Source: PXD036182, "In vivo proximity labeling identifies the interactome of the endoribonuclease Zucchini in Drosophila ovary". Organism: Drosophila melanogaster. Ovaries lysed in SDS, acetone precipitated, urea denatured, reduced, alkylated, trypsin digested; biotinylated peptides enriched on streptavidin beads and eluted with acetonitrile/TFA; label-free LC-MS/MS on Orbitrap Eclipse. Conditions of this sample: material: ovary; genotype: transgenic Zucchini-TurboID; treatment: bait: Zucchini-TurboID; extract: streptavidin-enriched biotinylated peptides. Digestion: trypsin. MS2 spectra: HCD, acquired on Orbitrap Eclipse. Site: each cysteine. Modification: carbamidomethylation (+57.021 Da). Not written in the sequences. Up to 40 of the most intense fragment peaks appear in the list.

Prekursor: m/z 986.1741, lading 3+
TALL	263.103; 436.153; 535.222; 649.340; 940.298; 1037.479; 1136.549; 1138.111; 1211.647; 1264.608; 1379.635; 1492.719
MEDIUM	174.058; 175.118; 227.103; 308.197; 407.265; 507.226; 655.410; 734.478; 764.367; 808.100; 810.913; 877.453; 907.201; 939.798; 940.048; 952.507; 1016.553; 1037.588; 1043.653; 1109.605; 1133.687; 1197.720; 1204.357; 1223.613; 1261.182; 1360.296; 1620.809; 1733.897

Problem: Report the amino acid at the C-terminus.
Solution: R (arginine).

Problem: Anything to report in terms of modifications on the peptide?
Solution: Yes, the following: acetylation on the N-terminus.

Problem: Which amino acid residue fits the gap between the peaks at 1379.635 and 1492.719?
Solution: Taking the difference yields 113.084, in agreement with leucine or isoleucine (L/I), residue mass 113.084.

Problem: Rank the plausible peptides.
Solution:
1) (ac)-MFDVFGSVKGLLKIDQVCIDNNVFR | 99%

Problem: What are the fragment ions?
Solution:
b1: 174.058
y1: 175.118
int(FD): 263.103
b3: 436.153
a4: 507.226
b4: 535.222
y5: 649.340
y6: 764.367
y13++: 810.913
y7: 877.453
y16++: 952.507
y17++: 1016.553
y8: 1037.479
y19++: 1109.605
y9: 1136.549
y20++: 1138.111
y21++: 1211.647
b11: 1223.613
y22++: 1261.182
y10: 1264.608
y11: 1379.635
y12: 1492.719
y13: 1620.809
y14: 1733.897

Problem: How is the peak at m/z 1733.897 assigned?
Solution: The ion at m/z 1733.897 is y14, corresponding to the last 14 residues (LKIDQVCIDNNVFR), charge 1+.